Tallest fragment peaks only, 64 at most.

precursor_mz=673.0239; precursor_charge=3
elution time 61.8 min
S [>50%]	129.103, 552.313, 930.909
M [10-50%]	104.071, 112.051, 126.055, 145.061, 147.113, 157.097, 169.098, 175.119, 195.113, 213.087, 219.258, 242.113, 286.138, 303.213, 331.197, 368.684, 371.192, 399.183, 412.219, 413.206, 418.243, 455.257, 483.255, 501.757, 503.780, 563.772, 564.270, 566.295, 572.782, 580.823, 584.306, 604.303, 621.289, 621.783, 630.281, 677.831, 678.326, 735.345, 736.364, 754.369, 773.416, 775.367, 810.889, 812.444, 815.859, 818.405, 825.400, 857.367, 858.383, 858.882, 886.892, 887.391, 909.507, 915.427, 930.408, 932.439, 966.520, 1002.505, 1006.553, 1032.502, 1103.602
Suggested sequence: [Carbamidomethyl]-SPAVATSTAAPPPPSSPLPSK - fair, 80%; anything else - speculative, 20%
Precursor neutral mass: 2016.050 Da
Assignments:
y1 147.113
y3 331.197
y8 812.444
y9 909.507
y9(2+) 455.257
y10 1006.553
y10(2+) 503.780
y11 1103.602
y11(2+) 552.313
b1 145.061
b2 242.113
b4 412.219
b5 483.255
b6 584.306
y1-H2O 129.103
y3-H2O(2+) 157.097
b6-H2O 566.295
b8-H2O 754.369
b9-H2O 825.400

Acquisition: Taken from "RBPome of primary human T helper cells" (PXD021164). Sample source (organism): Homo sapiens. The study maps RNA-binding proteins (the RBPome) of primary T helper cells by UV crosslinking followed by oligo-dT RNA interactome capture and orthogonal organic phase separation. This human RNA interactome capture subset compares UV-crosslinked with non-crosslinked CD4+ T cell blasts cultured under TH0 conditions from separate donors, plus one induced regulatory T cell sample. Digestion of the proteins employed trypsin. The peptide ions were fragmented by HCD; the mass spectrometer was Q Exactive HF.